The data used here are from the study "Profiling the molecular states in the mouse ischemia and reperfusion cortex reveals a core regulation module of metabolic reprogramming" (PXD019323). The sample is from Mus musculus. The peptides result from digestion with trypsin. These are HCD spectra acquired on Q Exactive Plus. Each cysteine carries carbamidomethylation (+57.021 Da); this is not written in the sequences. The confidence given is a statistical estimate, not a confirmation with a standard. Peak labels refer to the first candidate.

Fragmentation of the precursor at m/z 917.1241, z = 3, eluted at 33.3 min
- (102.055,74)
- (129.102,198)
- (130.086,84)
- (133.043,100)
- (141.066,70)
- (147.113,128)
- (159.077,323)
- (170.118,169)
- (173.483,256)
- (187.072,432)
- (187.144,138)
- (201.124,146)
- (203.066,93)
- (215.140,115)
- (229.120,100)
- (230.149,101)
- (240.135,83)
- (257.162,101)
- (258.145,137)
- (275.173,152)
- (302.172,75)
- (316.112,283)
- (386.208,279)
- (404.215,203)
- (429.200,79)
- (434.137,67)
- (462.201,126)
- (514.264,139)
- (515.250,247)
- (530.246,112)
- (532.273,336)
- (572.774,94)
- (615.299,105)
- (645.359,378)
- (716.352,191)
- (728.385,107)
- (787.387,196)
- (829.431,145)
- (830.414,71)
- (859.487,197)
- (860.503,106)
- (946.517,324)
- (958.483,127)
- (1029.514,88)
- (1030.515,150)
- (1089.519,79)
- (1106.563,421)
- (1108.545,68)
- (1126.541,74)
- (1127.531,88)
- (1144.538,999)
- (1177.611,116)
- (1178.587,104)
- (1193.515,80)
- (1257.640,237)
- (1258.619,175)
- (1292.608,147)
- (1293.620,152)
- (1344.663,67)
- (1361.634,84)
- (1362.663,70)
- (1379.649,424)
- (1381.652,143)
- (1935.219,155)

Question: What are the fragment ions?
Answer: 147.11 y1, 275.17 y2, 404.22 y3, 532.27 y4, 645.36 y5, 859.49 y6, 946.52 y7, 1106.56 y8, 1292.61 y10, 1379.65 y11, 187.07 b2, 316.11 b3, 429.20 b4, 530.25 b5, 787.39 b7, 1029.51 b9, 1144.54 b10, 572.77 b10++, 1257.64 b11, 129.10 y1-H2O, 130.09 y1-NH3, 257.16 y2-H2O, 258.15 y2-NH3, 386.21 y3-H2O, 514.26 y4-H2O, 1089.52 y8-NH3, 1361.63 y11-H2O, 1126.54 b10-H2O, 1127.53 b10-NH3, 1293.62 b22-NH3++, 159.08 a2, 187.14 int(IT-CO), 201.12 int(LS), 203.07 int(SD), 215.14 int(IT), 229.12 int(ID), 230.15 int(TK), 302.17 int(SK(+86.04)), 434.14 int(SDAC), 462.20 int(CSK(+86.04)), 102.06 immonium E, 133.04 immonium C(cam)

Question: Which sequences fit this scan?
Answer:
- GEEITKEEIDILSDACSK(+86.04)LQEQK - good, 90%

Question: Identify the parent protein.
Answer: Mitochondrial proton/calcium exchanger protein (Letm1, Q9Z2I0), residues 536 to 558.

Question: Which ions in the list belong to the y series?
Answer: y1, y2, y3, y4, y5, y6, y7, y8, y10 and y11.

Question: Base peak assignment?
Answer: You are looking at b10 at m/z 1144.538, which corresponds to the first 10 residues (GEEITKEEID), charge 1+.

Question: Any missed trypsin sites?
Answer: Total missed: 1 (after K6).